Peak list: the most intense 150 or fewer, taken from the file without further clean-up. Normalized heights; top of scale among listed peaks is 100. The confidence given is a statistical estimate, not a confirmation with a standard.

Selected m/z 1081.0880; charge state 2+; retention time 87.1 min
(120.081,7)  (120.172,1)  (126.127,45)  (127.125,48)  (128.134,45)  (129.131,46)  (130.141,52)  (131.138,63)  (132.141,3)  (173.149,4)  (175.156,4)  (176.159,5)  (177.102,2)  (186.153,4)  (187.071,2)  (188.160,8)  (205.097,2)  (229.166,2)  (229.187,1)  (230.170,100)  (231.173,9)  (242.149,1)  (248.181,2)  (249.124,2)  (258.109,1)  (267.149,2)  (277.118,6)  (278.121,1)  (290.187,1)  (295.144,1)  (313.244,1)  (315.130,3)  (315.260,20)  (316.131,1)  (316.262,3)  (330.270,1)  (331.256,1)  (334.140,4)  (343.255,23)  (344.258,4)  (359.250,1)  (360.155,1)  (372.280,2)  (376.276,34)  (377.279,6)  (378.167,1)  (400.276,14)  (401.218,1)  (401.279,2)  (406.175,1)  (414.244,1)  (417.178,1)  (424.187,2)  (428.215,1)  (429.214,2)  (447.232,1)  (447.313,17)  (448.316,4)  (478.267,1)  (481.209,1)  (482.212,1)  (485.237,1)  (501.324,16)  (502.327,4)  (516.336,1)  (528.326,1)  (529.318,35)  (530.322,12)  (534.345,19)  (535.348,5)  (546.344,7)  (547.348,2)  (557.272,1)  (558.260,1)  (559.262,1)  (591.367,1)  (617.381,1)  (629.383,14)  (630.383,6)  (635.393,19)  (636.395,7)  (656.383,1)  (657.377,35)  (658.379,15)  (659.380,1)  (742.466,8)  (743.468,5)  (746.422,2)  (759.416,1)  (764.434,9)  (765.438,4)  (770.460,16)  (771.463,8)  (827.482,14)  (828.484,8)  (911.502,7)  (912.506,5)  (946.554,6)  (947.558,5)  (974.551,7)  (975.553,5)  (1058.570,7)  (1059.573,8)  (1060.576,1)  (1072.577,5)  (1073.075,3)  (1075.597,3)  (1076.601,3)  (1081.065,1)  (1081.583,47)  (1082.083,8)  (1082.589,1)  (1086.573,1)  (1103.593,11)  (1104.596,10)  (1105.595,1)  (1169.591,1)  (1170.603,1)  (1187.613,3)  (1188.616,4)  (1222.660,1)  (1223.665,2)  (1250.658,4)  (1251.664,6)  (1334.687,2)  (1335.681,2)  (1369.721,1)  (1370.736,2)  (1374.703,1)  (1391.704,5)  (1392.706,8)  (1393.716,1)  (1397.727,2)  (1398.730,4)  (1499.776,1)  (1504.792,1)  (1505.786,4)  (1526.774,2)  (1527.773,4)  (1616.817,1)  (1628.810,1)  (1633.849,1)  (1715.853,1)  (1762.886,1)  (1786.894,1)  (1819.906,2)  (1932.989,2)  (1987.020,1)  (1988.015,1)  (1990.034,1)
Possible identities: {"(+229.16)-LGEQLGFEFFETSAK(+229.16)": "near certain, 99%"}
Mods: a TMT 6/10/11-plex tag on the N-terminus and a TMT 6/10/11-plex tag on K15
Chemical formula: C95[13C]8H155N19[15N]2O29
Error: +4.9 ppm
Intensity explained: 86%
Bonds covered: 14 of 14
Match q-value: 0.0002
Order not shown by the fragments: none
Ion assignments:
mz,ion
120.081,imm. F
126.127,reporter
127.125,reporter
128.134,reporter
129.131,reporter
130.141,reporter
131.138,reporter
132.141,reporter+i
177.102,internal-GF-CO
187.071,internal-GE
205.097,internal-GF
230.170,intact tag
231.173,intact tag+i
242.149,internal-QL
249.124,internal-FE-CO
258.109,internal-EQ
267.149,internal-FF-CO
277.118,internal-FE
278.121,internal-FE+i
295.144,internal-FF
315.130,internal-GEQ
315.260,a_1
316.131,internal-GFE-H2O
316.262,a_1+i
334.140,internal-GFE
343.255,b_1
344.258,b_1+i
359.250,y_1-NH3
360.155,internal-FET-H2O
372.280,a_2
376.276,y_1
377.279,y_1+i
378.167,internal-FET
400.276,b_2
401.279,b_2+i
406.175,internal-FEF-H2O
424.187,internal-FEF
428.215,internal-GEQL
447.313,y_2
448.316,y_2+i
481.209,internal-GFEF
482.212,internal-GFEF+i
501.324,a_3
502.327,a_3+i
516.336,y_3-H2O
529.318,b_3
530.322,b_3+i
534.345,y_3
535.348,y_3+i
617.381,y_4-H2O
629.383,a_4
630.383,a_4+i
635.393,y_4
636.395,y_4+i
657.377,b_4
658.379,b_4+i
659.380,b_4+2i
742.466,a_5
743.468,a_5+i
746.422,y_5-H2O
764.434,y_5
765.438,y_5+i
770.460,b_5
771.463,b_5+i
827.482,b_6
828.484,b_6+i
911.502,y_6
912.506,y_6+i
946.554,a_7
947.558,a_7+i
974.551,b_7
975.553,b_7+i
1058.570,y_7
1059.573,y_7+i
1060.576,y_7+2i
1072.577,precursor-NH3²⁺
1073.075,precursor-NH3²⁺+i
1075.597,a_8
1076.601,a_8+i
1086.573,b_8-NH3
1103.593,b_8
1104.596,b_8+i
1105.595,b_8+2i
1187.613,y_8
1188.616,y_8+i
1222.660,a_9
1223.665,a_9+i
1250.658,b_9
1251.664,b_9+i
1334.687,y_9
1335.681,y_9+i
1391.704,y_10
1397.727,b_10
1504.792,y_11
1526.774,b_11

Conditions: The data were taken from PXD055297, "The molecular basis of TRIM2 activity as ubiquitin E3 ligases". The study's record names Homo sapiens and Mus musculus. Recorded for this sample: method: TMT isobaric labelling, high pH reversed-phase fractionation, nanoLC-MS/MS DDA; fraction: fraction 3. Proteolysis: trypsin. Dissociation method: HCD.